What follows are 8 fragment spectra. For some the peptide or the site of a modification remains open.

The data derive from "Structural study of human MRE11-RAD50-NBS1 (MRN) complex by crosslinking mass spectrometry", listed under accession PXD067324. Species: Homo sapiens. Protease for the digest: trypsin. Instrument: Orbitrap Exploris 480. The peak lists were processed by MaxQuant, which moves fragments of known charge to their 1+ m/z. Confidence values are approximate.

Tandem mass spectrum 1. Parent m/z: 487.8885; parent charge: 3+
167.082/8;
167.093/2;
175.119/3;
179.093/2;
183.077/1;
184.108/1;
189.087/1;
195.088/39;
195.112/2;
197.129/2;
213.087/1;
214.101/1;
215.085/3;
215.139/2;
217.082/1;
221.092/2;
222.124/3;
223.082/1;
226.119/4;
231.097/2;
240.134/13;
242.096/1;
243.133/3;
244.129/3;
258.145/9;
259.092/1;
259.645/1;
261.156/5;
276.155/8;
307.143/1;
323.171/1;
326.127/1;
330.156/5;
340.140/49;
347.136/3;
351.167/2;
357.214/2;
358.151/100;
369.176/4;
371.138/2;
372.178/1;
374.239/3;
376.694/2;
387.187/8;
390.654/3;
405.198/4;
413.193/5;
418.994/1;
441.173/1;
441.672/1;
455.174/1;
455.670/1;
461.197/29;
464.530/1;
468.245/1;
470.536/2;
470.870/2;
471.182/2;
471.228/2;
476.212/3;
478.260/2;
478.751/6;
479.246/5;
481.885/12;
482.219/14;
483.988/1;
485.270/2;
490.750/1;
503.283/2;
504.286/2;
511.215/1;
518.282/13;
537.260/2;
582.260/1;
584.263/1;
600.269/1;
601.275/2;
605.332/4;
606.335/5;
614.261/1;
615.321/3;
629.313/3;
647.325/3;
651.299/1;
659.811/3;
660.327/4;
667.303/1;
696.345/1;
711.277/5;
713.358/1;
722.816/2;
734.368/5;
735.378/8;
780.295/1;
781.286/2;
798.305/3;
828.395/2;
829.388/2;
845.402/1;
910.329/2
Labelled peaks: b2-18 (242.096) | y2-18 (258.145) | y4^2 (259.645) | y2 (276.155) | b3-18 (371.138) | y3-18 (387.187) | y3 (405.198) | precursor-18^3 (481.885) | precursor-17^3 (482.219) | y4 (518.282) | y9^2 (537.260) | b5 (614.261) | y5-18 (629.313) | y5 (647.325) | y11^2 (667.303) | b6-17 (711.277) | b7-17 (798.305)
Top hit: QMEKD(-h2o)NSELEEK
Confidence in the match: favoured, 70%
Runners-up: QME(-h2o)KDNSELEEK (outside chance, 15%)
Protein: DNA repair protein RAD50 (RAD50, Q92878); Protein's organism: Homo sapiens; Neutral mass: 1460.644 Da

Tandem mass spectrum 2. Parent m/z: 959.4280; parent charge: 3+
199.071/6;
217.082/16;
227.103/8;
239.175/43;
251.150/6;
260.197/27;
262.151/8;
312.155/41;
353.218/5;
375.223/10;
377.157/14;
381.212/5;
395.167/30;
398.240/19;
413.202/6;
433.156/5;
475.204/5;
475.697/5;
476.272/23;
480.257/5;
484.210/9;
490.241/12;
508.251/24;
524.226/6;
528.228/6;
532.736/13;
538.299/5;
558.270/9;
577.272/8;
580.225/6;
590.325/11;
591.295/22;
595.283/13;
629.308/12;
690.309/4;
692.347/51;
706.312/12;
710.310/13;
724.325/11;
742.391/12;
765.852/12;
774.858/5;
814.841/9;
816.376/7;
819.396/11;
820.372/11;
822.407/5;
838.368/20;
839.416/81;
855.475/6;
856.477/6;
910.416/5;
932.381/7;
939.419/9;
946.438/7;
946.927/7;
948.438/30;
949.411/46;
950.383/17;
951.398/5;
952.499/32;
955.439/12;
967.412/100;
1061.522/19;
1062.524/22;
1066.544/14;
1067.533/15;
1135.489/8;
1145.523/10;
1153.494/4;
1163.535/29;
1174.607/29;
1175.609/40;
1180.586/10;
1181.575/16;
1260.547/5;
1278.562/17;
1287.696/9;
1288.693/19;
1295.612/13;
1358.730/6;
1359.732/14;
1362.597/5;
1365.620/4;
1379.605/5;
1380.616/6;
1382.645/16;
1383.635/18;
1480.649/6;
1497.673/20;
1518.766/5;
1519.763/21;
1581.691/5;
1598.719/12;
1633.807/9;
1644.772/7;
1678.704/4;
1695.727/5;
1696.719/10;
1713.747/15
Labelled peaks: internal SE-18 (199.071) | internal SE (217.082) | internal EP (227.103) | internal HL (251.150) | y2 (260.197) | internal PVD (312.155) | y3 (375.223) | b3-18 (377.157) | b3 (395.167) | internal PVDT (413.202) | internal TDTD (433.156) | b8-18^2 (475.204) | b8-17^2 (475.697) | y4 (476.272) | a4 (480.257) | b8^2 (484.210) | b4-18 (490.241) | b4 (508.251) | b9-17^2 (524.226) | internal PVDTN(deam) (528.228) | b9^2 (532.736) | b5-18 (577.272) | y5 (591.295) | b5 (595.283) | b12^2 (690.309) | y6 (692.347) | b6-18 (706.312) | b6 (724.325) | b7 (838.368) | y7 (839.416) | a8 (939.419) | y17-18^2 (946.438) | y17-17^2 (946.927) | b8-17 (950.383) | y8 (952.499) | y17^2 (955.439) | b8 (967.412) | y9 (1066.544) | b10-18 (1145.523) | b10 (1163.535) | y10 (1180.586) | b11-18 (1260.547) | b11 (1278.562) | y11 (1295.612) | y12-17 (1365.620) | b12 (1379.605) | b12+i (1380.616) | y12 (1382.645) | y13-17 (1480.649) | y13 (1497.673) | y14 (1598.719) | y15-18 (1695.727) | y15 (1713.747)
Top hit: EQHLSENEPVDTN(deam)SDNNLFTDTDLK
Confidence in the match: uncertain, 60%
Runners-up: EQHLSENEPVDTNSDN(deam)NLFTDTDLK (outside chance, 20%); EQHLSENEPVDTNSDNN(deam)LFTDTDLK (outside chance, 10%)
Protein: Nibrin (NBN, O60934); Protein's organism: Homo sapiens; Neutral mass: 2875.262 Da

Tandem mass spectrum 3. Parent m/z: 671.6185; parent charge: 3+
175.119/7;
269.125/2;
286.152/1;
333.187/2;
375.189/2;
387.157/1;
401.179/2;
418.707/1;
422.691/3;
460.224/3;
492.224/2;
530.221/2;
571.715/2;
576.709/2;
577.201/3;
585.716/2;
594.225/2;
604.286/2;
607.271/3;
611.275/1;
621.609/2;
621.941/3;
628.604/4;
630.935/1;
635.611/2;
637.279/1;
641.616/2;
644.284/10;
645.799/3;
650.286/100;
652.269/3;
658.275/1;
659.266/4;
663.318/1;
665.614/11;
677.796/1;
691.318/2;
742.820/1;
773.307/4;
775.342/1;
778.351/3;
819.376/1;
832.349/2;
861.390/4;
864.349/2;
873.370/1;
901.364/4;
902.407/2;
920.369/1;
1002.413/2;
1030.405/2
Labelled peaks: y1 (175.119) | b2-17 (269.125) | b2 (286.152) | y3 (333.187) | b6^2 (387.157) | b3 (401.179) | y8^2 (492.224) | b4 (530.221) | y5-17 (604.286) | y15^3 (628.604) | b5 (659.266) | precursor-18^3 (665.614) | y11^2 (677.796) | y6-17 (691.318) | b6 (773.307) | y7-17 (778.351) | y14^2 (864.349) | a7 (873.370) | b7 (901.364) | a8 (1002.413) | b8 (1030.405)
Top hit: ERDEENQEM(cam)SSC(cam)KSAR
Confidence in the match: favoured, 65%
Runners-up: ERDEENQEMSSC(cam)K(cam)SAR (outside chance, 5%)
Neutral mass: 2011.834 Da

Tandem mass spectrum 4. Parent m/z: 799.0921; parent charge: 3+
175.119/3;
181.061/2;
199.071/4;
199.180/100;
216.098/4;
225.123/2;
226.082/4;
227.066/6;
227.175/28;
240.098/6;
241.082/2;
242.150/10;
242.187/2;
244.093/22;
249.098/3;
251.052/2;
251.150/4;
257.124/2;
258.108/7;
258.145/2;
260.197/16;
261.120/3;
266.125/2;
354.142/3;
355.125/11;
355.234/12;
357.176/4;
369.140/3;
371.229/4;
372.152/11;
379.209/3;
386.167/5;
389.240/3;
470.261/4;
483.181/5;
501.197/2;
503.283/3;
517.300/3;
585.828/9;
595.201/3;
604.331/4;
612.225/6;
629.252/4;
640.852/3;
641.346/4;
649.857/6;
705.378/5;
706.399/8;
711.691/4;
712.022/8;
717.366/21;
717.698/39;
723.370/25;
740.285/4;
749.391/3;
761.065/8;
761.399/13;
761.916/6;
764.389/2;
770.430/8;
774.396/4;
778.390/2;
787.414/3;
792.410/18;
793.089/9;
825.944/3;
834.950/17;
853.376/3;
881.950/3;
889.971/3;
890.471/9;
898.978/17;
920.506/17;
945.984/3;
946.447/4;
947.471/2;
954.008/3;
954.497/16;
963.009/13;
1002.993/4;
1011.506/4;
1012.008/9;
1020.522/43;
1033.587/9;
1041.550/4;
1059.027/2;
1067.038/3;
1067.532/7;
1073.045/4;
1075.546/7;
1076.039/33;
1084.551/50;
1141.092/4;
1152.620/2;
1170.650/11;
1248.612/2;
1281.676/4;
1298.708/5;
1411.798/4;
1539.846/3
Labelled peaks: a2 (199.180) | internal TN (216.098) | b2 (227.175) | internal QE-18 (240.098) | internal IQ (242.150) | y2-18 (242.187) | internal QD (244.093) | internal HL (251.150) | internal QQ (257.124) | internal QE (258.108) | y2 (260.197) | internal QH (266.125) | b3 (355.234) | internal IQD (357.176) | y3-18 (371.229) | internal QDQ (372.152) | internal IQH (379.209) | internal QQE (386.167) | y3 (389.240) | b4 (470.261) | internal DQQE (501.197) | y4 (503.283) | y9^2 (517.300) | y10^2 (585.828) | y5 (604.331) | y11-18^2 (640.852) | y11-17^2 (641.346) | y11^2 (649.857) | y6 (705.378) | y12^2 (706.399) | y18^3 (723.370) | y19^3 (761.065) | y19^3+i (761.399) | y13-17^2 (761.916) | y13^2 (770.430) | y7-18 (774.396) | y7 (792.410) | precursor-17^3 (793.089) | y14-18^2 (825.944) | y14^2 (834.950) | y15-18^2 (889.971) | y15-17^2 (890.471) | y15^2 (898.978) | y8 (920.506) | y16-18^2 (954.008) | y16-17^2 (954.497) | y16^2 (963.009) | y17-17^2 (1012.008) | y17^2 (1020.522) | y9 (1033.587) | b18-18^2 (1059.027) | y18-18^2 (1075.546) | y18-17^2 (1076.039) | y18^2 (1084.551) | y19^2 (1141.092) | y10 (1170.650) | y11-17 (1281.676) | y11 (1298.708) | y12 (1411.798) | y13 (1539.846)
Top hit: LIQDQQEQIQHLKSTTNELK as its M+1 isotope
Confidence in the match: secure, 99%
Cleavages seen: 18 of 19; Protein: DNA repair protein RAD50 (RAD50, Q92878); Protein's organism: Homo sapiens; Neutral mass: 2394.254 Da (M+1 peak)

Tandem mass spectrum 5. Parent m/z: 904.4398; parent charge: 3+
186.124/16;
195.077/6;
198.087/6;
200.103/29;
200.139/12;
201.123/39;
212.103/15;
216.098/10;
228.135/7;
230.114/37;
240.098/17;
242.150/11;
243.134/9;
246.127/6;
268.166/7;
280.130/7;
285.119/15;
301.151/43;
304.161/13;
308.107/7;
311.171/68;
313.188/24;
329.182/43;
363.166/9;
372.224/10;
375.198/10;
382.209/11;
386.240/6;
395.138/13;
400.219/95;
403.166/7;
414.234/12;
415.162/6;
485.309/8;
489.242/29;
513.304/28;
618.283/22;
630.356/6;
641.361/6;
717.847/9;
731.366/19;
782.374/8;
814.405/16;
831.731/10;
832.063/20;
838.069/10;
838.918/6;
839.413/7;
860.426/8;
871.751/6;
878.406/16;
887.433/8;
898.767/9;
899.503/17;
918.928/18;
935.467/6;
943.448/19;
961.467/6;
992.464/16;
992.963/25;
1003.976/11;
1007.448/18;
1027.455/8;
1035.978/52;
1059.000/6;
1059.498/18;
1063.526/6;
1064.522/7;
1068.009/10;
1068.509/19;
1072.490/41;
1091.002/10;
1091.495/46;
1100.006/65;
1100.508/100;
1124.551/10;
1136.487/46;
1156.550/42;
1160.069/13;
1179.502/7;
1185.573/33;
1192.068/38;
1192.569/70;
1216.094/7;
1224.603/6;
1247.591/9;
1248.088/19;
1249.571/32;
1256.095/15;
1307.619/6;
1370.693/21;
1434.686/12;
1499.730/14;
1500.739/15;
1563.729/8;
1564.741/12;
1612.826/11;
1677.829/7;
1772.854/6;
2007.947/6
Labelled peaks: internal QS-18 (198.087) | internal QA (200.103) | b2 (201.123) | internal TQ-18 (212.103) | internal QS (216.098) | internal TQ (230.114) | internal IQ (242.150) | internal LE (243.134) | internal TQA (301.151) | y2 (304.161) | internal FC(cam) (308.107) | b3-18 (311.171) | internal QAI (313.188) | b3 (329.182) | internal QSF (363.166) | a4 (372.224) | y3 (375.198) | b4-18 (382.209) | internal SFC(cam) (395.138) | b4 (400.219) | internal C(cam)LE (403.166) | internal TQAI (414.234) | a5 (485.309) | y4 (489.242) | b5 (513.304) | y5 (618.283) | b6 (641.361) | y11^2 (717.847) | y6 (731.366) | y12^2 (782.374) | y7-64 (814.405) | y13^2 (838.918) | y13^2+i (839.413) | y7 (878.406) | precursor-17^3 (898.767) | y14^2 (918.928) | y8-64 (943.448) | y15^2 (992.464) | y15^2+i (992.963) | y16-64^2 (1003.976) | y8 (1007.448) | y16-17^2 (1027.455) | y16^2 (1035.978) | y17-64^2 (1068.009) | y17-64^2+i (1068.509) | y9-64 (1072.490) | y17-18^2 (1091.002) | y17-17^2 (1091.495) | y17^2 (1100.006) | y17^2+i (1100.508) | y18-64^2 (1124.551) | y9 (1136.487) | y18^2 (1156.550) | y19-64^2 (1160.069) | y10-64 (1185.573) | y19^2 (1192.068) | y19^2+i (1192.569) | y20-17^2 (1247.591) | y20-17^2+i (1248.088) | y10 (1249.571) | y20^2 (1256.095) | y11-64 (1370.693) | y11 (1434.686) | y12-64 (1499.730) | y12-64+i (1500.739) | y12 (1563.729) | y12+i (1564.741) | y13-64 (1612.826) | y14-64 (1772.854)
Top hit: VTQAIQSFC(cam)LEK(cam)IEEM(ox)LENAER
Confidence in the match: probable, 90%
Precursor mass error: +1.2 ppm; Cleavages seen: 19 of 21; Protein: Double-strand break repair protein MRE11 (MRE11, P49959); Protein's organism: Homo sapiens; Neutral mass: 2710.298 Da

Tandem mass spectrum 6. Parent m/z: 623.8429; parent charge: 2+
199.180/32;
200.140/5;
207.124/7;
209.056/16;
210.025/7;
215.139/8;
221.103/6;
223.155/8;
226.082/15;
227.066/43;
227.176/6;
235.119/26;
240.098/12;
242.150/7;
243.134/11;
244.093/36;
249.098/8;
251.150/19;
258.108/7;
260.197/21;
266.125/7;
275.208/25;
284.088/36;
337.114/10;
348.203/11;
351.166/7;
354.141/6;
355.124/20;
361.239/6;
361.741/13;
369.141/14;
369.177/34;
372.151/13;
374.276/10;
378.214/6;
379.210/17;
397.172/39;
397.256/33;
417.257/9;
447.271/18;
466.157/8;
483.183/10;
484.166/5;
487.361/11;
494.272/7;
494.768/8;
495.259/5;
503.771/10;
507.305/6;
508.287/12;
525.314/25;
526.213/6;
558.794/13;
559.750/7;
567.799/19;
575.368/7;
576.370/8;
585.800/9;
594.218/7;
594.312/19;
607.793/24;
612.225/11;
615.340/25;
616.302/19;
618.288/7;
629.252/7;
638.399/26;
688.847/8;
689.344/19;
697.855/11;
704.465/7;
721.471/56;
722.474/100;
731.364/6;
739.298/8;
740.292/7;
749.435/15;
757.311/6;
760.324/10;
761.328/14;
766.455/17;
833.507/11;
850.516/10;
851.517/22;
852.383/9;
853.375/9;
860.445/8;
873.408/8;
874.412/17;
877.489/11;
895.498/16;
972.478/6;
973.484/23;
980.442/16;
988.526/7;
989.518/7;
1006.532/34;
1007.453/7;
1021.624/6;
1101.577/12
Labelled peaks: b2-18 (209.056) | b2 (227.066) | y2 (275.208) | b3 (284.088) | internal PHL (348.203) | y6^2 (361.239) | a4 (369.177) | b7-17^2 (372.151) | y3 (374.276) | b4 (397.172) | internal PHLV (447.271) | y4 (487.361) | b5 (526.213) | internal PHLVK (575.368) | y6 (721.471) | b7 (760.324) | y7 (850.516) | b8 (873.408) | b9 (972.478)
Top hit: EN(-nh3)GLEPHLVKK
Confidence in the match: favoured, 65%
Neutral mass: 1245.671 Da

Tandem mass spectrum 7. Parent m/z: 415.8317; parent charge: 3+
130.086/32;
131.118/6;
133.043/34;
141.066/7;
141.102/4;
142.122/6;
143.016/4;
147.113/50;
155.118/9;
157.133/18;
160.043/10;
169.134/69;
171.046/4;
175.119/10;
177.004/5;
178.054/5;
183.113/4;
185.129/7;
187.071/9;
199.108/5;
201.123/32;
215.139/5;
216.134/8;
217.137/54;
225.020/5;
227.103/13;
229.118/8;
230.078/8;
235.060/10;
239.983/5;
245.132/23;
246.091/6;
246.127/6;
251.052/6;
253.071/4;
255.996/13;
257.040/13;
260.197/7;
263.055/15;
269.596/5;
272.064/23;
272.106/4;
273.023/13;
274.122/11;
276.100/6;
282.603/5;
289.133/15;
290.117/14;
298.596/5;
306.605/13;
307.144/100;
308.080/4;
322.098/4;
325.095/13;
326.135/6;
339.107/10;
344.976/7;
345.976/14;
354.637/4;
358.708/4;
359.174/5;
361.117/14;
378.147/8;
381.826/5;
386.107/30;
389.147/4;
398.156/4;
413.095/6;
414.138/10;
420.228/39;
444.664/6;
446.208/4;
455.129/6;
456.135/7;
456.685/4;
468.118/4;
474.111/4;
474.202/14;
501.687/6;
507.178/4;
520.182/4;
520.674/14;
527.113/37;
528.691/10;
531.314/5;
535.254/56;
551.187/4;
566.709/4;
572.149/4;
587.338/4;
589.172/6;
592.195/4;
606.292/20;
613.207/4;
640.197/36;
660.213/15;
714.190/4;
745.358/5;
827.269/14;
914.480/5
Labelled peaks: y1-17 (130.086) | immonium C(cam) (133.043) | y1 (147.113) | a2 (217.137) | b2 (245.132) | y2-18 (289.133) | y2-17 (290.117) | y2 (307.144) | b3 (359.174) | internal DIC(cam) (389.147) | y3 (420.228) | b4 (527.113) | y4 (535.254) | y5 (606.292) | b5 (640.197)
Top hit: LMNDIADIC(cam)K with an iron(III) ion in place of three protons (+52.911 Da); the site is not settled
Confidence in the match: probable, 90%
Protein: Serine-protein kinase ATM (ATM, Q13315); Protein's organism: Homo sapiens; Neutral mass: 1244.473 Da

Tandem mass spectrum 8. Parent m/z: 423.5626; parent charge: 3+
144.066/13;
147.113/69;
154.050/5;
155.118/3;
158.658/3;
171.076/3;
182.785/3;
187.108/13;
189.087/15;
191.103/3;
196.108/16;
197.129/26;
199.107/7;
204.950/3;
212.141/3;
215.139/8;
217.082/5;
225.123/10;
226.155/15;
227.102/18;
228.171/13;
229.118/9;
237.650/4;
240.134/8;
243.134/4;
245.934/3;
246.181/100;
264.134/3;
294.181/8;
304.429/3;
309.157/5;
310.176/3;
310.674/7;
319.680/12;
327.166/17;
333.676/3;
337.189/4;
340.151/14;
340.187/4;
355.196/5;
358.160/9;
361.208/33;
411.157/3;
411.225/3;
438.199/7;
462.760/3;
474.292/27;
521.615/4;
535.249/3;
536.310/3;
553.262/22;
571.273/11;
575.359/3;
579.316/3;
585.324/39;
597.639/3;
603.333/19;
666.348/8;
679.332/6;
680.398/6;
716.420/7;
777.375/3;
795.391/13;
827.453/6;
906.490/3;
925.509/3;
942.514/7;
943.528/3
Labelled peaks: y1 (147.113) | a2 (189.087) | internal E(-h2o)L-28 (197.129) | internal LE-28 (215.139) | b2 (217.082) | internal E(-h2o)L (225.123) | internal KP (226.155) | y2-18 (228.171) | internal ID (229.118) | y4^2 (237.650) | internal LE (243.134) | y2 (246.181) | b3-18 (327.166) | b6^2 (333.676) | internal KPE(-h2o) (337.189) | internal EID-18 (340.151) | internal EID (358.160) | y3 (361.208) | y8^2 (462.760) | y4 (474.292) | b5-18 (535.249) | b5 (553.262) | y5-18 (585.324) | y5 (603.333) | b6 (666.348) | internal PE(-h2o)LEID (679.332) | y6 (716.420) | b7-18 (777.375) | b7 (795.391) | y7 (827.453) | y8-18 (906.490)
Top hit: DTKPE(-h2o)LEIDVK
Confidence in the match: uncertain, 50%
Runners-up: D(-h2o)TKPELEIDVK (outside chance, 25%); DT(-h2o)KPELEIDVK (outside chance, 15%)
Protein: Nibrin (NBN, O60934); Protein's organism: Homo sapiens; Neutral mass: 1267.666 Da